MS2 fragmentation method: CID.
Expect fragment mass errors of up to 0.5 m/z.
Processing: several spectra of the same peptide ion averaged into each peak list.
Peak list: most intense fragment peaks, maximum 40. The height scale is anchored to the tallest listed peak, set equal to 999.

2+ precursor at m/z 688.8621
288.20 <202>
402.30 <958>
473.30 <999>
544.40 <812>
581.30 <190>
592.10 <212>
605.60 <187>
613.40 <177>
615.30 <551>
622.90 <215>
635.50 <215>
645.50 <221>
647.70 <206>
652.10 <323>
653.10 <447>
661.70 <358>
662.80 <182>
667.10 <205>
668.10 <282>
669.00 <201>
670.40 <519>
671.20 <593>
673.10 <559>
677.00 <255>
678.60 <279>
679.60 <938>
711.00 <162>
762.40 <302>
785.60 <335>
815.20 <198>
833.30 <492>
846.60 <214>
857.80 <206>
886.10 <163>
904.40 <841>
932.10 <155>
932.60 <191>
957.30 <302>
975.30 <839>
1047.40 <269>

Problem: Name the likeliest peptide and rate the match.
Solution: DTLDFVAAAANLR (prob. 0.99)

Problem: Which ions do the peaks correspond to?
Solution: 288.20 -> y2 | 402.30 -> y3 | 473.30 -> y4 | 544.40 -> y5 | 615.30 -> y6 | 785.60 -> y8 | 932.60 -> y9 | 1047.40 -> y10 | 592.10 -> b5 | 762.40 -> b7 | 833.30 -> b8 | 904.40 -> b9 | 975.30 -> b10 | 679.60 -> prec-H2O++

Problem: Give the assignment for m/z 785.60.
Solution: m/z 785.60 is assigned as y8, that is, the last 8 residues (VAAAANLR), charge 1+.

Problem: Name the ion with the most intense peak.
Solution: The ion y4 accounts for m/z 473.30: the last 4 residues (ANLR), charge 1+.

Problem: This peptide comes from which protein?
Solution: Ubiquitin-activating enzyme E1-like (uba2, O42939), residues 342 to 354.

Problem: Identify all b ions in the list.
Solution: b5, b7, b8, b9 and b10.